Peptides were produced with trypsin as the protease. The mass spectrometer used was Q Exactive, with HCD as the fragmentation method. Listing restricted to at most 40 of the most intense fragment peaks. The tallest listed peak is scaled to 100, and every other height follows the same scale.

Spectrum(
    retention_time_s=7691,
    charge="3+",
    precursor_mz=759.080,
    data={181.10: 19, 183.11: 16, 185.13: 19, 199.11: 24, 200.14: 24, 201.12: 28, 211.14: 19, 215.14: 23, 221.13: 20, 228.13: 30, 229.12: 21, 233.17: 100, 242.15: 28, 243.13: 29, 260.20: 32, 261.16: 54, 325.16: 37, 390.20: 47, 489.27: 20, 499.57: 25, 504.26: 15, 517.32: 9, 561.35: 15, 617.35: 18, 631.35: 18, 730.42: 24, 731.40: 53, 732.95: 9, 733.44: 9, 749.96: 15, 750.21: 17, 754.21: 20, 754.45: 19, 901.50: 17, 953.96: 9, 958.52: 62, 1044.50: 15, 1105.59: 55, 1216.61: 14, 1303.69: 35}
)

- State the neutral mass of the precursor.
  Using (m/z − 1.00728) × 3, the mass is 2274.218 Da.

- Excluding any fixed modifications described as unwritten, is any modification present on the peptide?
  No, none.

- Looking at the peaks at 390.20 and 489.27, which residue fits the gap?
  The match is valine (V): gap 99.07, residue mass 99.07.

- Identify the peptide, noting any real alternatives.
  FIEVVAALEPTFGGINLEDIK (confidence 0.99)

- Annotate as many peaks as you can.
  181.10  internal PT-H2O
185.13  internal AL
199.11  internal PT
200.14  internal IN-CO
201.12  internal EV-CO
215.14  internal IE-CO
228.13  internal IN
229.12  internal EV
233.17  a2
242.15  internal VAA
243.13  internal IE
260.20  y2
261.16  b2
390.20  b3
489.27  b4
504.26  y4
617.35  y5
730.42  b7
731.40  y6
901.50  y8
958.52  y9
1105.59  y10
1303.69  y12

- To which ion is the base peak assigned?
  m/z 233.17 represents a2, namely the first 2 residues (FI), charge 1+, minus CO.

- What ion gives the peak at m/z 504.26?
  mz=504.26; ion=y4; description=the last 4 residues (EDIK), charge 1+

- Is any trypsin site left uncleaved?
  No missed sites.

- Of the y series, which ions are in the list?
  y2, y4, y5, y6, y8, y9, y10 and y12.